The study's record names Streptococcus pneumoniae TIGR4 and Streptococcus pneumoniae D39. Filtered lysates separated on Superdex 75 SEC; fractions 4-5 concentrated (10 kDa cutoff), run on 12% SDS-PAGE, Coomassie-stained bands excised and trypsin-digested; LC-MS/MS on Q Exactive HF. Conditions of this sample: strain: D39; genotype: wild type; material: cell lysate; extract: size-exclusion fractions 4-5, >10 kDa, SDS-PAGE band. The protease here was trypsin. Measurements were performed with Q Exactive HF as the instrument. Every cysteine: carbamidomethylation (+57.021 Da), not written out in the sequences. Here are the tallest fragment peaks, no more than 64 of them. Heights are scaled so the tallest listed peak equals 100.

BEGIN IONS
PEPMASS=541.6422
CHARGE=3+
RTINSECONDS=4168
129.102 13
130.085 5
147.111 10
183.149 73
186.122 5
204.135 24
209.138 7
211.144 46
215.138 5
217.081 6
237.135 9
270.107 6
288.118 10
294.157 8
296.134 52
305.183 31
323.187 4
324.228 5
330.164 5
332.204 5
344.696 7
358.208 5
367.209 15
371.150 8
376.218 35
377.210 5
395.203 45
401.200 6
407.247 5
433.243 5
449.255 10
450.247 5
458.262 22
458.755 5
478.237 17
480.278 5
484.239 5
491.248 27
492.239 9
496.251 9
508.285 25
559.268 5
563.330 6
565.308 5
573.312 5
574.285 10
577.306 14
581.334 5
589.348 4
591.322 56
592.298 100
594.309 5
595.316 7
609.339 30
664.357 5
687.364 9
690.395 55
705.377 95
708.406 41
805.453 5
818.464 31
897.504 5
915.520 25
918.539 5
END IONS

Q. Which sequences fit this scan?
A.
  TGHVITVPLITDATGK (0.99)

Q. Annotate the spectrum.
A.
| m/z | ion |
|---|---|
| 147.111 | y1+ |
| 204.135 | y2+ |
| 305.183 | y3+ |
| 376.218 | y4+ |
| 491.248 | y5+ |
| 592.298 | y6+ |
| 705.377 | y7+ |
| 818.464 | y8+ |
| 915.520 | y9+ |
| 458.262 | y9++ |
| 296.134 | b3+ |
| 395.203 | b4+ |
| 508.285 | b5+ |
| 609.339 | b6+ |
| 708.406 | b7+ |
| 805.453 | b8+ |
| 918.539 | b9+ |
| 129.102 | y1-H2O+ |
| 130.085 | y1-NH3+ |
| 186.122 | y2-H2O+ |
| 358.208 | y4-H2O+ |
| 574.285 | y6-H2O+ |
| 687.364 | y7-H2O+ |
| 897.504 | y9-H2O+ |
| 449.255 | y9-H2O++ |
| 591.322 | b6-H2O+ |
| 690.395 | b7-H2O+ |
| 367.209 | a4+ |
| 183.149 | int. PL-CO |
| 209.138 | int. HV-CO |
| 211.144 | int. PL |
| 215.138 | int. IT |
| 217.081 | int. TD |
| 237.135 | int. HV |
| 270.107 | int. TDA-H2O |
| 288.118 | int. TDA |
| 294.157 | int. GHV |
| 324.228 | int. PLI |
| 330.164 | int. ITD |
| 401.200 | int. ITDA |

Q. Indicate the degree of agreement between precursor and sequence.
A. theoretical_mz=541.6419; error=+0.5 ppm.